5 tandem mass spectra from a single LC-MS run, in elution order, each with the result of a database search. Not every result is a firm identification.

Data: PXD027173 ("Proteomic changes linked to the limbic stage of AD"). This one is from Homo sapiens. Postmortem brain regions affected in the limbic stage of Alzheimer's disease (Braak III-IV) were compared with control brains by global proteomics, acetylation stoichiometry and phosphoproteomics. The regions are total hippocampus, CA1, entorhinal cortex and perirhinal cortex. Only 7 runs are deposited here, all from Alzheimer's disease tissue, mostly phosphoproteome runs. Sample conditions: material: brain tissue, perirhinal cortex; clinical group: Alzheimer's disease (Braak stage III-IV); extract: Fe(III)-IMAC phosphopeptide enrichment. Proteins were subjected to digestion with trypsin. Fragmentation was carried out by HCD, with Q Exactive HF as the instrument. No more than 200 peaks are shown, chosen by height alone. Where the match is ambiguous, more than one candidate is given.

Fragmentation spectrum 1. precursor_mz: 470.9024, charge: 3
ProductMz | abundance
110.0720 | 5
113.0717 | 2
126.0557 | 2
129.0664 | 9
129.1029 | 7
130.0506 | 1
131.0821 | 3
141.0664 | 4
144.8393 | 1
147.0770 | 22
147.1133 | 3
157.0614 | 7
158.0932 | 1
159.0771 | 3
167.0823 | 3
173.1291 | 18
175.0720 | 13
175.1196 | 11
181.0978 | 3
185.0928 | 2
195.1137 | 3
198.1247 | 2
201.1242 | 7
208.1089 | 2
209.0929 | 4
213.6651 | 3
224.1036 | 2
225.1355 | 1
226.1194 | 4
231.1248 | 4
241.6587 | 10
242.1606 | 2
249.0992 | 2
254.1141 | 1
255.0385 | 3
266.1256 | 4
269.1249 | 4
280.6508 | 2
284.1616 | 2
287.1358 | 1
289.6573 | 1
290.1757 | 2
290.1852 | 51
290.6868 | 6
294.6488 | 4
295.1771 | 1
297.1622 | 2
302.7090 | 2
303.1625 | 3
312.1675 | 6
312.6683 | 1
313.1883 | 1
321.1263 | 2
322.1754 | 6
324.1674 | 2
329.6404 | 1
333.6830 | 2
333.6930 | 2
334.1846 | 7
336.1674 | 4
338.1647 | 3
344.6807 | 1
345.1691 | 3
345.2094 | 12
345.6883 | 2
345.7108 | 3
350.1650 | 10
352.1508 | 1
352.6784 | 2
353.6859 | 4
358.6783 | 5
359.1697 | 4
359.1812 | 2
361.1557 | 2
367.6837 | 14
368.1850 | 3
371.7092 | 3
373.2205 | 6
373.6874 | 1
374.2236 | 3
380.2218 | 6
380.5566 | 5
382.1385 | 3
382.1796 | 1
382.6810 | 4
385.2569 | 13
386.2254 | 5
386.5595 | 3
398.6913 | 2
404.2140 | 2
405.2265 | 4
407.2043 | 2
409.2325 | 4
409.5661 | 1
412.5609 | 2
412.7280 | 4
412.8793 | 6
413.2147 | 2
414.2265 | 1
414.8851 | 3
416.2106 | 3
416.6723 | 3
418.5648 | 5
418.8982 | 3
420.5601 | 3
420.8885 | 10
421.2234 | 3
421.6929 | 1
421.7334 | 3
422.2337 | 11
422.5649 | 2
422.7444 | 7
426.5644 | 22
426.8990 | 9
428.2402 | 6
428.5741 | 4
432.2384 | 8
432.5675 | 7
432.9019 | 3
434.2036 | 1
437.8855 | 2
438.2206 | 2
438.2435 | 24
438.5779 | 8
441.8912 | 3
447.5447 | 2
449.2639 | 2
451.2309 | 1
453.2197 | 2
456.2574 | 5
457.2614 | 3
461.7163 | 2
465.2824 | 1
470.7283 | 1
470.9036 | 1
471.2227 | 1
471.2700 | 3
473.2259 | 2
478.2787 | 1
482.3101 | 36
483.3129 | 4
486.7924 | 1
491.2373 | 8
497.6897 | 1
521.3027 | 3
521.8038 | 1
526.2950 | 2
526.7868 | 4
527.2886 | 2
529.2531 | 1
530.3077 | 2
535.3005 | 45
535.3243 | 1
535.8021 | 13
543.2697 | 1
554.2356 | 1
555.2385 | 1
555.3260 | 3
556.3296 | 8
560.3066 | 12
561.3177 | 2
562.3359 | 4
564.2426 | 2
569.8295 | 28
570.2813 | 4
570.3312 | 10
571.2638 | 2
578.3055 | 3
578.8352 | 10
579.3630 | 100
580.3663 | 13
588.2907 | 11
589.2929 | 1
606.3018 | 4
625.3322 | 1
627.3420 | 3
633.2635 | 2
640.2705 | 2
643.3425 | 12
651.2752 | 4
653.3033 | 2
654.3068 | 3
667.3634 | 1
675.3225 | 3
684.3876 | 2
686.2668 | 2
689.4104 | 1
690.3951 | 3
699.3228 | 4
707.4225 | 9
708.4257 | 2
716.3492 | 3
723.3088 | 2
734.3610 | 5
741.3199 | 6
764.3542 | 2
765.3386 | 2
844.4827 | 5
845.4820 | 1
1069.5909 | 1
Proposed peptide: SSPS(+79.97)KHQPPPIR (prob. 50%); else SS(+79.97)PSKHQPPPIR (prob. 30%); else S(+79.97)SPSKHQPPPIR (prob. 15%)
The fragments leave the site open.
Annotation (best match): 110.0720 immonium H; 147.0770 a2; 157.0614 b2-H2O; 158.0932 y1-NH3; 167.0823 internal SP-H2O; 175.0720 b2; 175.1196 y1; 185.0928 internal SP; 195.1137 internal PP; 198.1247 internal QP-CO; 226.1194 internal QP; 241.6587 y4(2+); 242.1606 y4(2+)+i; 254.1141 b3-H2O; 266.1256 internal HQ; 290.1852 y5(2+); 290.6868 y5(2+)+i; 367.6837 b7-H3PO4(2+); 368.1850 b7-H3PO4(2+)+i; 385.2569 y3; 412.8793 y10(3+); 413.2147 y10(3+)+i; 414.2265 y7-NH3(2+); 416.2106 b8-H3PO4(2+); 416.6723 b7(2+); 422.7444 y7(2+); 438.2435 p-H3PO4(3+); 438.5779 p-H3PO4(3+)+i; 441.8912 y11(3+); 465.2824 y4-NH3; 470.9036 p(3+); 478.2787 y8-NH3(2+); 482.3101 y4; 483.3129 y4+i; 486.7924 y8(2+); 521.3027 y9-H3PO4(2+); 521.8038 y9-H3PO4(2+)+i; 562.3359 y5-NH3; 569.8295 y10-H3PO4(2+); 570.3312 y10-H3PO4(2+)+i; 579.3630 y5; 580.3663 y5+i; 606.3018 b6-H3PO4; 686.2668 b6-H2O; 690.3951 y6-NH3; 707.4225 y6; 708.4257 y6+i; 734.3610 b7-H3PO4; 844.4827 y7; 845.4820 y7+i

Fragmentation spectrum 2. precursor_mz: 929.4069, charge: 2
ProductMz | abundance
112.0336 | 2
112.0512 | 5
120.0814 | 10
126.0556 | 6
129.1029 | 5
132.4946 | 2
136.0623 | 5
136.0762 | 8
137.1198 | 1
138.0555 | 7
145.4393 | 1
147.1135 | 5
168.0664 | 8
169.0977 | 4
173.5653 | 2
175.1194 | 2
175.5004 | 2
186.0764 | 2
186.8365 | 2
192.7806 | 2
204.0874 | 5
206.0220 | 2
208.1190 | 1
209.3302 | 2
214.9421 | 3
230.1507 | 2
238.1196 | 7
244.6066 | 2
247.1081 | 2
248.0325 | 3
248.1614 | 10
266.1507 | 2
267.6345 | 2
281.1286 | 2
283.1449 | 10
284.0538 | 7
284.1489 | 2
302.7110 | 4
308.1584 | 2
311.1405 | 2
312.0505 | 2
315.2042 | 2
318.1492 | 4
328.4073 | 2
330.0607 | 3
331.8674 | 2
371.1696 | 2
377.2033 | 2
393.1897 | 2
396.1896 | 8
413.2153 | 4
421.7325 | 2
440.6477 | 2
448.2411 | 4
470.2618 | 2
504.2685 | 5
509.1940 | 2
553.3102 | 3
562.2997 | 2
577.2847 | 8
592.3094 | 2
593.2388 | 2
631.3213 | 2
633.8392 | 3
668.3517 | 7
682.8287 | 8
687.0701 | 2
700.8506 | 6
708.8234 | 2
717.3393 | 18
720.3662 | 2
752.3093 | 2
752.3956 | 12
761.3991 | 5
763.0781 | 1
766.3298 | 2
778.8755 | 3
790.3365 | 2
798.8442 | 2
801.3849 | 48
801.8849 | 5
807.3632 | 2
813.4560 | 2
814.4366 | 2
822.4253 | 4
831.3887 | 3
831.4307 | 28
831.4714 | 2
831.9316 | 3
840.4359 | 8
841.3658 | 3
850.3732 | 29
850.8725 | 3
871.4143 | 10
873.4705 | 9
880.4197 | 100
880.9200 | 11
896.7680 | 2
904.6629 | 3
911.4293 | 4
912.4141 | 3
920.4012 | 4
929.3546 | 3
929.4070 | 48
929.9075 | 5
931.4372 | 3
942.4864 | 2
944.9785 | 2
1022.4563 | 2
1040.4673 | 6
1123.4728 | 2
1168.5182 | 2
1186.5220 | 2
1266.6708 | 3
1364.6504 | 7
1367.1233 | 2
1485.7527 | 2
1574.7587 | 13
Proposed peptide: SAPAS(+79.97)PVQS(+79.97)PAKEAETK (prob. 99%)
Elemental formula: C72H122N20O33P2 | Mass error: +1.8 ppm | Intensity explained: 55%
Annotation: 129.1029 y1-H2O; 147.1135 y1; 169.0977 internal AP; 230.1507 y2-H2O; 238.1196 b3-H2O; 248.1614 y2; 377.2033 y3; 396.1896 b5-H3PO4; 448.2411 y4; 577.2847 y5; 592.3094 b7-H3PO4; 633.8392 y12-H3PO4(2+); 682.8287 y12(2+); 717.3393 y13-H3PO4(2+); 720.3662 b8-H3PO4; 766.3298 y13(2+); 801.3849 y15-H3PO4(2+); 801.8849 y15-H3PO4(2+)+i; 807.3632 b16-H3PO4(2+); 841.3658 y15-H2O(2+); 850.3732 y15(2+); 850.8725 y15(2+)+i; 873.4705 y8; 880.4197 p-H3PO4(2+); 880.9200 p-H3PO4(2+)+i; 920.4012 p-H2O(2+); 929.4070 p(2+); 929.9075 p(2+)+i; 942.4864 y9-H3PO4; 1022.4563 y9-H2O; 1040.4673 y9; 1168.5182 y10; 1266.6708 y12-H3PO4; 1364.6504 y12

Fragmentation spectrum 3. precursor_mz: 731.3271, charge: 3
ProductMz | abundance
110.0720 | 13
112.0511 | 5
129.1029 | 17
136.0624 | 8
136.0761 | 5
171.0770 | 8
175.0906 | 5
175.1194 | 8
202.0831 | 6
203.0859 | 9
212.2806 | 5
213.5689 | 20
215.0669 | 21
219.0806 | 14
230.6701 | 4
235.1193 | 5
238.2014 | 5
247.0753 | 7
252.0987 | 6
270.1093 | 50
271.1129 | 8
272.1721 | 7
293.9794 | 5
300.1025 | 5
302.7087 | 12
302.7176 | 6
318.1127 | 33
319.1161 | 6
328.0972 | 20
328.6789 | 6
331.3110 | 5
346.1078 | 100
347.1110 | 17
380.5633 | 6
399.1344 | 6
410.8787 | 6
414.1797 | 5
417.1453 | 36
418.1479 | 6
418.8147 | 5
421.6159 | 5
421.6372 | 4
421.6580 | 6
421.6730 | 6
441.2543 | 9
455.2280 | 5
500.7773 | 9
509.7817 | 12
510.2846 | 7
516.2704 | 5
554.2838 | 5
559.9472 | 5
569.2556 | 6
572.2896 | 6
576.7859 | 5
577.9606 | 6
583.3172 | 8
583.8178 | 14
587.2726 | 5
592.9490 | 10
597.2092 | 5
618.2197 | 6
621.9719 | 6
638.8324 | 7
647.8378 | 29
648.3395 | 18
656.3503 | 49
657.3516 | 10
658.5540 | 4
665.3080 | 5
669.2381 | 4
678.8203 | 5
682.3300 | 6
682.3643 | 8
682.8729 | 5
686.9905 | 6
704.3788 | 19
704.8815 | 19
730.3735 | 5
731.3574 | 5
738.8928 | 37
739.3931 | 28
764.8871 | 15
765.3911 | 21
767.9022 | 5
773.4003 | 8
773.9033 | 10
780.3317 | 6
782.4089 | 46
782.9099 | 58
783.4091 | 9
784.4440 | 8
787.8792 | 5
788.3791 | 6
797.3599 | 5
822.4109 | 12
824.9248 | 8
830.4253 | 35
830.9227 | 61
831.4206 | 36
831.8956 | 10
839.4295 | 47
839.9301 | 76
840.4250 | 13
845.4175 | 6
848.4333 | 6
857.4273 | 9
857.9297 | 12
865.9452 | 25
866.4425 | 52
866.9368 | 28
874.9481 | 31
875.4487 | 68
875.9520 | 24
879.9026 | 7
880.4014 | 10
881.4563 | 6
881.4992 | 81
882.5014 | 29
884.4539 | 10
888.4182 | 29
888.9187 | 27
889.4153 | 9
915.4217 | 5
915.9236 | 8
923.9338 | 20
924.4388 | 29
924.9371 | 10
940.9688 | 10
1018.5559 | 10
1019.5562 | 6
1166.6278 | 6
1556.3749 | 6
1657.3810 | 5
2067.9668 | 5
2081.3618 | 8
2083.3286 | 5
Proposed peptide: (+42.01)-GDMANSS(+79.97)IEFHPKPQQQR (prob. 99%)
Elemental formula: C89H139N28O33PS | Mass error: +3.5 ppm | Intensity explained: 57% | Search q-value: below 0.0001
Annotation: 110.0720 immonium H; 175.0906 internal MA-CO; 175.1194 y1; 202.0831 internal NS; 203.0859 internal MA; 215.0669 b2; 219.0806 internal DM-CO; 235.1193 internal HP; 247.0753 internal DM; 318.1127 a3; 319.1161 a3+i; 328.0972 b3-H2O; 328.6789 y5(2+); 346.1078 b3; 347.1110 b3+i; 399.1344 b4-H2O; 414.1797 internal EFH; 417.1453 b4; 418.1479 b4+i; 441.2543 y7(2+); 509.7817 y8(2+); 510.2846 internal FHPK; 583.3172 y9(2+); 618.2197 b6; 638.8324 y10-H2O(2+); 647.8378 y10(2+); 648.3395 y10(2+)+i; 656.3503 y5; 657.3516 y5+i; 704.3788 y11(2+); 704.8815 y11(2+)+i; 738.8928 y12-H3PO4(2+); 739.3931 y12-H3PO4(2+)+i; 782.4089 y13-H3PO4(2+); 782.9099 y13-H3PO4(2+)+i; 783.4091 y13-H3PO4(2+)+2i; 784.4440 y6; 787.8792 y12(2+); 788.3791 y12(2+)+i; 839.4295 y14-H3PO4(2+); 839.9301 y14-H3PO4(2+)+i; 840.4250 y14-H3PO4(2+)+2i; 874.9481 y15-H3PO4(2+); 879.9026 y14-NH3(2+); 880.4014 y14-NH3(2+)+i; 881.4992 y7; 882.5014 y7+i; 888.4182 y14(2+); 888.9187 y14(2+)+i; 889.4153 y14(2+)+2i; 915.4217 y15-NH3(2+); 915.9236 y15-NH3(2+)+i; 923.9338 y15(2+); 924.4388 y15(2+)+i; 924.9371 y15(2+)+2i; 1018.5559 y8; 1019.5562 y8+i

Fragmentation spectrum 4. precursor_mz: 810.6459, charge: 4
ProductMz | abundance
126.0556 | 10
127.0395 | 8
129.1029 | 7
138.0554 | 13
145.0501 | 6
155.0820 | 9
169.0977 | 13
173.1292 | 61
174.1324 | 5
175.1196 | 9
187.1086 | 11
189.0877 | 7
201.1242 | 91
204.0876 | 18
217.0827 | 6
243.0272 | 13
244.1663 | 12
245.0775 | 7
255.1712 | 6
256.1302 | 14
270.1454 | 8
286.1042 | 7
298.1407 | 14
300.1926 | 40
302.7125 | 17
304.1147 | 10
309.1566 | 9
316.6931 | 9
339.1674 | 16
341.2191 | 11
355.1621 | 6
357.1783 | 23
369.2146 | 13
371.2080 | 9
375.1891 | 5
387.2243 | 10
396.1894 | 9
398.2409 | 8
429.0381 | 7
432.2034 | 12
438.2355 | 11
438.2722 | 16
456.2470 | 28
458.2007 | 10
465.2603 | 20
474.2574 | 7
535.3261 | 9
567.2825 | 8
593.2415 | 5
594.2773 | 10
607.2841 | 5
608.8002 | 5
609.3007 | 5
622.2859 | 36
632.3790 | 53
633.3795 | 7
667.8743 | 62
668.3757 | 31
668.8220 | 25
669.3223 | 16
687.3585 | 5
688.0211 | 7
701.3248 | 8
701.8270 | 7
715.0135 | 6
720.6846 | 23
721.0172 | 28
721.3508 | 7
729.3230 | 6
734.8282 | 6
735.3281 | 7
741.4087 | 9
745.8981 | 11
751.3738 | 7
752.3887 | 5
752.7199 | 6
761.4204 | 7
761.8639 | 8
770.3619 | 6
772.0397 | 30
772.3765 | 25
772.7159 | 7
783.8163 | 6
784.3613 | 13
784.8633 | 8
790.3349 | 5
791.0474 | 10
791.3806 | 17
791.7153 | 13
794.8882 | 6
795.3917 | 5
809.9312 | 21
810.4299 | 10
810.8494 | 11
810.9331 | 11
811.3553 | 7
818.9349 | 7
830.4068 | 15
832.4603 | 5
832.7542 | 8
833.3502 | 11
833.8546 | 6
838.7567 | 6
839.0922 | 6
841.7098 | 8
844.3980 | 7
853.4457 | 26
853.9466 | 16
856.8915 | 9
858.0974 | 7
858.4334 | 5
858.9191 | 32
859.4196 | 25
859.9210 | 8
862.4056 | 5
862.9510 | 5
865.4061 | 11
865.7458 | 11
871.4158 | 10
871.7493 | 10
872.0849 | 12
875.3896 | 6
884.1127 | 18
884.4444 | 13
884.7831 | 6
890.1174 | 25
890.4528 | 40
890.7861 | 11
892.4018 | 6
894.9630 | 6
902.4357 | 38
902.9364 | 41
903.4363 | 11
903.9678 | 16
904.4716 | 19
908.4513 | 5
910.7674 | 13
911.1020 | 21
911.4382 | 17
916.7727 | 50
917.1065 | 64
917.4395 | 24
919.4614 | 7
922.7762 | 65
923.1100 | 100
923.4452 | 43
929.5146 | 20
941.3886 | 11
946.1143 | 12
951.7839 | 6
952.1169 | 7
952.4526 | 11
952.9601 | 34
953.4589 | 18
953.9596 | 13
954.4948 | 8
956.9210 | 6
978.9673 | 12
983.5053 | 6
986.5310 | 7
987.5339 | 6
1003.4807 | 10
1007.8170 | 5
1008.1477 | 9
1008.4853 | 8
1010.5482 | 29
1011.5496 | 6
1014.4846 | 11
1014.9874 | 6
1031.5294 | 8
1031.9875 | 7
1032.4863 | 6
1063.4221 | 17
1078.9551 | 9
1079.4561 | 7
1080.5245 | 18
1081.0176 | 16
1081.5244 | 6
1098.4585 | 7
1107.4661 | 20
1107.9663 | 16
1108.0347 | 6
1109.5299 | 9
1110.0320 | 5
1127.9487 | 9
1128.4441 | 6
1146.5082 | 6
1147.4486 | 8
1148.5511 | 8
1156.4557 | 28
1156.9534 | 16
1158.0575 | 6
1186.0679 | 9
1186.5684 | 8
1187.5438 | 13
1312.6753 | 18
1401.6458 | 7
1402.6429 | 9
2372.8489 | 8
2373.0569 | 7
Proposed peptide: TVVSSPGPGSGPGPGTTSGASS(+79.97)PARPATPLVPC(+57.02)R (prob. 75%); else TVVSSPGPGSGPGPGTTSGAS(+79.97)SPARPATPLVPC(+57.02)R (prob. 20%)
The fragments leave the site open.
Annotation (best match): 155.0820 internal PG; 169.0977 internal PA; 173.1292 a2; 174.1324 a2+i; 175.1196 y1; 187.1086 internal VS; 189.0877 internal TS; 201.1242 b2; 256.1302 internal PGT; 270.1454 internal PAT; 300.1926 b3; 309.1566 internal PGPG; 339.1674 internal SPGP; 357.1783 internal PGTT; 369.2146 b4-H2O; 371.2080 y6(2+); 387.2243 b4; 396.1894 internal PGPGS; 432.2034 y3; 456.2470 b5-H2O; 474.2574 b5; 667.8743 y12(2+); 668.3757 y12(2+)+i; 720.6846 y21(3+); 721.0172 y21(3+)+i; 721.3508 y21(3+)+2i; 741.4087 y6; 745.8981 y14-H3PO4(2+); 751.3738 y13(2+); 772.0397 y23(3+); 772.3765 y23(3+)+i; 772.7159 y23(3+)+2i; 791.0474 y24(3+); 791.3806 y24(3+)+i; 791.7153 y24(3+)+2i; 794.8882 y14(2+); 795.3917 y14(2+)+i; 830.4068 y15(2+); 853.4457 y17-H3PO4(2+); 853.9466 y17-H3PO4(2+)+i; 858.9191 y16(2+); 859.4196 y16(2+)+i; 859.9210 y16(2+)+2i; 871.4158 y27(3+); 871.7493 y27(3+)+i; 872.0849 y27(3+)+2i; 902.4357 y17(2+); 902.9364 y17(2+)+i; 903.4363 y17(2+)+2i; 903.9678 y18-H3PO4(2+); 904.4716 y18-H3PO4(2+)+i; 908.4513 b11-H2O; 922.7762 y29(3+); 923.1100 y29(3+)+i; 923.4452 y29(3+)+2i; 951.7839 y30(3+); 952.1169 y30(3+)+i; 952.4526 y30(3+)+2i; 952.9601 y18(2+); 953.4589 y18(2+)+i; 953.9596 y18(2+)+2i; 954.4948 y19-H3PO4(2+); 1003.4807 y19(2+); 1010.5482 y9; 1011.5496 y9+i; 1031.5294 y21-H3PO4(2+); 1031.9875 y20(2+); 1032.4863 y20(2+)+i; 1080.5245 p(3+); 1148.5511 y23-H2O(2+); 1186.0679 y24(2+); 1186.5684 y24(2+)+i

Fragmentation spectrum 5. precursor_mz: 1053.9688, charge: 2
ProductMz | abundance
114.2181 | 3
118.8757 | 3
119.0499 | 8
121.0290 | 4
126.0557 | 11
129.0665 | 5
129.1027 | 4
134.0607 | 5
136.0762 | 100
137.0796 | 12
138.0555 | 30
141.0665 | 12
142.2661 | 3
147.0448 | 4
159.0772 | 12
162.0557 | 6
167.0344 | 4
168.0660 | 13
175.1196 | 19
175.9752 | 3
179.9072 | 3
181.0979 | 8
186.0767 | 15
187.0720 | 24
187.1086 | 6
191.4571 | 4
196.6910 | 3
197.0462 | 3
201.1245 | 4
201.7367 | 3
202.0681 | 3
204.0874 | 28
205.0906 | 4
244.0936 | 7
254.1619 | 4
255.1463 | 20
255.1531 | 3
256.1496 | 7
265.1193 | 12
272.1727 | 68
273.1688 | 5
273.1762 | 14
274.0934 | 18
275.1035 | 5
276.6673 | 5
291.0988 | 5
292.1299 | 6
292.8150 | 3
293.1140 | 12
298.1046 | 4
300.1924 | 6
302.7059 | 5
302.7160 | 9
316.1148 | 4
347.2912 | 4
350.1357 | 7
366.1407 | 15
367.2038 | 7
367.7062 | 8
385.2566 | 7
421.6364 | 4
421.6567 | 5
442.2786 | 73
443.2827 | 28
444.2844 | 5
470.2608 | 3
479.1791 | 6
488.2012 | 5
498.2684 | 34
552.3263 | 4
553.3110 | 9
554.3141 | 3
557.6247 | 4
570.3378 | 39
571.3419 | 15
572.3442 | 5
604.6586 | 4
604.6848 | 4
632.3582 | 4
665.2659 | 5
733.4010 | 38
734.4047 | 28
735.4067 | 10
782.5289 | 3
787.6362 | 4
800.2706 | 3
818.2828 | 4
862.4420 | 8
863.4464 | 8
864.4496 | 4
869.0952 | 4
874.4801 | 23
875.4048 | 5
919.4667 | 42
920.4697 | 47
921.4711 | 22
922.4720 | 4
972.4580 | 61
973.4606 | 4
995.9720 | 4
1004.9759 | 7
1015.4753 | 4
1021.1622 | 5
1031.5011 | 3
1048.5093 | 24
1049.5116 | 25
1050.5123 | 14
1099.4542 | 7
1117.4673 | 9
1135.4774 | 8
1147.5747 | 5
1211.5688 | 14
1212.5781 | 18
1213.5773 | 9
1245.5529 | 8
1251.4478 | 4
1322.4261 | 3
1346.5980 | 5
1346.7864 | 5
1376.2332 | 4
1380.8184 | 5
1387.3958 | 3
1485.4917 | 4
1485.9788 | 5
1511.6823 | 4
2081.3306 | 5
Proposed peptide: SVLSGDDSTGSEPPLS(+79.97)PPER (prob. 75%); else SVLSGDDSTGSEPPLS(+79.97)PEPR (prob. 15%)
The order of two neighbouring residues is in doubt.
Annotation (best match): 175.1196 y1; 187.1086 b2; 300.1924 b3; 498.2684 y4; 665.2659 y5; 874.4801 y8-H3PO4; 875.4048 y7; 972.4580 y8; 973.4606 y8+i; 1004.9759 p-H3PO4(2+); 1117.4673 b12-H2O; 1135.4774 b12; 1147.5747 y11-H3PO4; 1245.5529 y11; 1346.5980 y12; 1511.6823 b16-H3PO4